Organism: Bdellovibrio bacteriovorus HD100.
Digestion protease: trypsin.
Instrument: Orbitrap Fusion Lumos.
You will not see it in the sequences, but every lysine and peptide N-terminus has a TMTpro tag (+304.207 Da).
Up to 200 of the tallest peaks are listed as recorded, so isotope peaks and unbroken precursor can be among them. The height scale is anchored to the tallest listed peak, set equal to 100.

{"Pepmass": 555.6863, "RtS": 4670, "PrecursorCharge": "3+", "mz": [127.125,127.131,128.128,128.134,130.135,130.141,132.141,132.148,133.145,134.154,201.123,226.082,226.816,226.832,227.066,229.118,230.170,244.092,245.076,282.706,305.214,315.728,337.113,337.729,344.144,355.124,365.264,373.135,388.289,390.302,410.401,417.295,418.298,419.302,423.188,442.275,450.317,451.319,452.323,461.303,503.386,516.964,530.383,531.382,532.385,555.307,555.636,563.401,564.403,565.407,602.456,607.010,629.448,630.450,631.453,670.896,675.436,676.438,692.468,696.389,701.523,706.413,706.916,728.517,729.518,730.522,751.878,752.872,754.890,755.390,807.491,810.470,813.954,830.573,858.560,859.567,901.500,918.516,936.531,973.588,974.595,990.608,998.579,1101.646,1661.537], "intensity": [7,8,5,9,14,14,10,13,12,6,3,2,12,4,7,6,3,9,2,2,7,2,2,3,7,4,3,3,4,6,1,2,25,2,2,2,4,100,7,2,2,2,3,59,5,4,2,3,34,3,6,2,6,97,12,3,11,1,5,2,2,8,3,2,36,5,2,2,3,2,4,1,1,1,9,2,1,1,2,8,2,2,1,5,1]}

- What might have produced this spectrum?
  ILVVEDQIK, probability 0.99

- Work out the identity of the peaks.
  127.125 reporter | 127.131 reporter | 128.128 reporter | 128.134 reporter | 130.135 reporter | 130.141 reporter | 132.141 reporter | 132.148 reporter | 133.145 reporter | 134.154 reporter | 201.123 internal VE-CO | 227.066 internal ED-H2O | 229.118 internal VE | 244.092 internal DQ | 245.076 internal ED | 282.706 y2^2 | 305.214 whole tag | 344.144 internal VED | 355.124 internal EDQ-H2O | 373.135 internal EDQ | 390.302 a1 | 418.298 b1 | 419.302 b1 M+1 | 451.319 y1 | 452.323 y1 M+1 | 503.386 a2 | 531.382 b2 | 532.385 b2 M+1 | 564.403 y2 | 565.407 y2 M+1 | 602.456 a3 | 630.450 b3 | 631.453 b3 M+1 | 675.436 y3-NH3 | 676.438 y3-NH3 M+1 | 692.468 y3 | 701.523 a4 | 729.518 b4 | 730.522 b4 M+1 | 807.491 y4 | 858.560 b5 | 859.567 b5 M+1 | 918.516 y5-H2O | 936.531 y5 | 973.588 b6 | 974.595 b6 M+1 | 1101.646 b7

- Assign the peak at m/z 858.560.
  The peak at m/z 858.560 comes from b5, that is, the first 5 residues (ILVVE), charge 1+.

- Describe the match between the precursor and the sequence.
  Against the calculated m/z of 555.6863, the error is +0.1 ppm.